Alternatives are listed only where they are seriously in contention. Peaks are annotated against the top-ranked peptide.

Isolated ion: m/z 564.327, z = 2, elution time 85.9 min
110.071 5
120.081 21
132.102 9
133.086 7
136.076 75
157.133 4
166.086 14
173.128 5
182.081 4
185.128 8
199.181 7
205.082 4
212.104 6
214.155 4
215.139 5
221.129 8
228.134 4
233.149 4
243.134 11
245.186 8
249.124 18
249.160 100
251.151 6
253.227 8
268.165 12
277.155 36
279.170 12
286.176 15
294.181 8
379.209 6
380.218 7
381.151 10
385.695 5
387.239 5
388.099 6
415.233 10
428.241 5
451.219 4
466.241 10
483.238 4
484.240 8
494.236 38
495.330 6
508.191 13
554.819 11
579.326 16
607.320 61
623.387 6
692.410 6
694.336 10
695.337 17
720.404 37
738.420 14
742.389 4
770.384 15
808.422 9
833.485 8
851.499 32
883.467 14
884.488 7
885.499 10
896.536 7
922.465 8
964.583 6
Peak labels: 132.102 [y1 +I], 245.186 [y2 +L], 495.330 [y4 +HI], 623.387 [y5 +Q], 738.420 [y6 +D], 851.499 [y7 +L], 964.583 [y8 +L], 277.155 [b2 +YL], 770.384 [b6], 385.695 [b6(2+)], 883.467 [b7 +I], 720.404 [y6-H2O], 833.485 [y7-H2O], 249.160 [a2], 742.389 [a6], 251.151 [HI internal], 379.209 [QHI internal], 381.151 [DQH internal], 494.236 [LDQH internal], 110.071 [imm. H], 136.076 [imm. Y]
Top candidate: YLLDQHILI
Certainty: very strong
Modified residues: none | Molecular formula: C54H86N12O14 | Backbone bonds with an ion: 8 of 8 | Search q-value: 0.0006 | Protein: Phosphatidylinositol 3,4,5-trisphosphate 5-phosphatase 1 (INPP5D, Q92835) | Residues the ladder does not order: none

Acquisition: Sample: Homo sapiens. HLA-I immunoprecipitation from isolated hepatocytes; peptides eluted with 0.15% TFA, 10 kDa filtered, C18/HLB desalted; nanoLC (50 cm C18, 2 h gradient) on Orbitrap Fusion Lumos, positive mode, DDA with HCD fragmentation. Experimental condition: extract: HLA-I bound peptides (immunoprecipitation). Proteolytic digestion was not part of the sample preparation. Recorded with HCD fragmentation (instrument: Orbitrap Fusion Lumos).